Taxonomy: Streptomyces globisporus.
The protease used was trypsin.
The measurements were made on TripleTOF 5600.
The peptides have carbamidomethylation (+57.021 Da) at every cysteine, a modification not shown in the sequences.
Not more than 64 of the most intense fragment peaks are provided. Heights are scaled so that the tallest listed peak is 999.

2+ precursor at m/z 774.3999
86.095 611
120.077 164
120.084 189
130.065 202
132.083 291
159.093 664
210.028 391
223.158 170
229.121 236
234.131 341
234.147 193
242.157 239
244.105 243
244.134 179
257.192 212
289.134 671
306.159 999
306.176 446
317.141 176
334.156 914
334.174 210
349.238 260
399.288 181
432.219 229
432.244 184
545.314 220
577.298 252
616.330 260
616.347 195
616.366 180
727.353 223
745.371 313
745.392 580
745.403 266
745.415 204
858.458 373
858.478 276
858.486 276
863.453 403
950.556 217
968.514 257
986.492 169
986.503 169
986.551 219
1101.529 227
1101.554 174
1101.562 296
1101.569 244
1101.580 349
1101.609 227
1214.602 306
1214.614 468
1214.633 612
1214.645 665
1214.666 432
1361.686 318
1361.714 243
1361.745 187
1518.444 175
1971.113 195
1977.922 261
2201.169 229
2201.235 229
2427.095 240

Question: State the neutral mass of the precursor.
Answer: That works out to 1546.785 Da: (m/z − 1.00728) × 2.

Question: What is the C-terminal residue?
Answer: That is glutamate (E).

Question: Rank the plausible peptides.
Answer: WFLDQLEALRQE
Confidence in the match: near certain

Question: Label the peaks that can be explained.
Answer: 86.095 [immonium L/I], 159.093 [immonium W], 306.159 [a2+], 334.156 [b2+], 432.219 [y3+], 545.314 [y4+], 616.347 [y5+], 745.392 [y6+], 858.458 [y7+], 968.514 [y8-H2O+], 1101.554 [y9+], 1214.633 [y10+], 1361.714 [y11+]

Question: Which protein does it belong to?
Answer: Alpha,alpha-trehalose-phosphate synthase [UDP-forming] (EC) (SGL43_03337, A0ABM9GY68), residues 452 to 463.

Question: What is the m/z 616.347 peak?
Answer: What appears at m/z 616.347 is y5+, namely the last 5 residues (ALRQE), charge 1+.

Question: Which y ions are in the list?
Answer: y3, y4, y5, y6, y7, y9, y10 and y11.

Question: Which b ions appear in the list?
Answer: b2.